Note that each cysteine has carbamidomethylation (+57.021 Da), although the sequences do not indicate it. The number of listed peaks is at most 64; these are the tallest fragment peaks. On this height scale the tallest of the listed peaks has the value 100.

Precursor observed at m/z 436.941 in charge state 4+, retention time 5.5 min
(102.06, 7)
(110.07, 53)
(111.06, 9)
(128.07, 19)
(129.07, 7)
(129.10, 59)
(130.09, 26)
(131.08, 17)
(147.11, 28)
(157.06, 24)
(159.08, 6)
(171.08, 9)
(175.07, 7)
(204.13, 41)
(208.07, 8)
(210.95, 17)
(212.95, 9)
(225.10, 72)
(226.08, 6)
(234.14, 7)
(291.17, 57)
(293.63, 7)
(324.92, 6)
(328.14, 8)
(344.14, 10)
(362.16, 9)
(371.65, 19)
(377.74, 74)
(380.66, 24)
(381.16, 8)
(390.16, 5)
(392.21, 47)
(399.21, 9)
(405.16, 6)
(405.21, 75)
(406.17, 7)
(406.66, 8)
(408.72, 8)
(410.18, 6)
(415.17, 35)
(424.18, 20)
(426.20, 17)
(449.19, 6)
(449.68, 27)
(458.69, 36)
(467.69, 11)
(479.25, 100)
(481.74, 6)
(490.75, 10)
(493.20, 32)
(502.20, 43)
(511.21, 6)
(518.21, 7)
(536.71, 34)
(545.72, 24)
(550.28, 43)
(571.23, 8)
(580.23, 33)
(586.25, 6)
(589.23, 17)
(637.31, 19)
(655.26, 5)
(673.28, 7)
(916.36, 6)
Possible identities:
- SHHSHSSSSSSSASTSGK - near certain
Bonds covered: 16 of 17
Peak identities: 110.07 is imm H, 129.10 is y1-H2O, 130.09 is y1-NH3, 131.08 is internal SA-CO, 147.11 is y1, 157.06 is internal SS-H2O, 159.08 is internal SA, 175.07 is internal SS, 204.13 is y2, 225.10 is b2, 291.17 is y3, 293.63 is b5²⁺, 328.14 is b6-H2O²⁺, 344.14 is b3-H2O, 362.16 is b3, 371.65 is b7-H2O²⁺, 380.66 is b7²⁺, 392.21 is y4, 415.17 is b8-H2O²⁺, 424.18 is b8²⁺, 449.19 is b4, 458.69 is b9-H2O²⁺, 467.69 is b9²⁺, 479.25 is y5, 502.20 is b10-H2O²⁺, 511.21 is b10²⁺, 545.72 is b11-H2O²⁺, 550.28 is y6, 586.25 is b5, 589.23 is b12-H2O²⁺, 637.31 is y7, 655.26 is b6-H2O, 673.28 is b6, 916.36 is b9-H2O

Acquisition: The specimen is from Homo sapiens. Sample conditions: material: cell line; strain: A2780CP70. Cleavage enzyme: trypsin. Ions fragmented via HCD.